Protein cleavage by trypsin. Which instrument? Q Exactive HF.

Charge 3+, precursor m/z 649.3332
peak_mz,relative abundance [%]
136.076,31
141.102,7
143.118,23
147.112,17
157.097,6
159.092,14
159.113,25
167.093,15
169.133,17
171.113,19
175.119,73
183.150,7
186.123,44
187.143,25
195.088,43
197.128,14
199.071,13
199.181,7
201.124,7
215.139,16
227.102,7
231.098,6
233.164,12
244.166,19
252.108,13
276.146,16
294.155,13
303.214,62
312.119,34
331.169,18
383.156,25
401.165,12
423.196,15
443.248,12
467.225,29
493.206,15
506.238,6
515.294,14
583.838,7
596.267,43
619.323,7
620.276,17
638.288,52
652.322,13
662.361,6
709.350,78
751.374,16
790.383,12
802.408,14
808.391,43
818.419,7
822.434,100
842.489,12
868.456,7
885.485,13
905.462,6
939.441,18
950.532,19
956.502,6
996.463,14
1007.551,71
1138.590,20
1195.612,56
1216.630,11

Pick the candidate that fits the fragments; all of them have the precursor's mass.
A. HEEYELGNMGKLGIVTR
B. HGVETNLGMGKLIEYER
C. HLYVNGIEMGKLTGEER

HGVETNLGMGKLIEYER, candidate B. Counting the matched b and y ions gives 1 for A, 18 for B and 1 for C.

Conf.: firm, 99%
Labelled peaks:
mz,ion
136.076,imm. Y
143.118,int LG-CO
157.097,int GV
167.093,a2
171.113,int LG
175.119,y1
186.123,int GK
195.088,b2
231.098,int ET
276.146,b3-H2O
294.155,b3
423.196,b4
467.225,y3
506.238,b5-H2O
596.267,y4
619.323,b12^2
620.276,b6-H2O
638.288,b6
709.350,y5
751.374,b7
790.383,b8-H2O
808.391,b8
822.434,y6
939.441,b9
950.532,y7
996.463,b10
1007.551,y8
1138.590,y9
1195.612,y10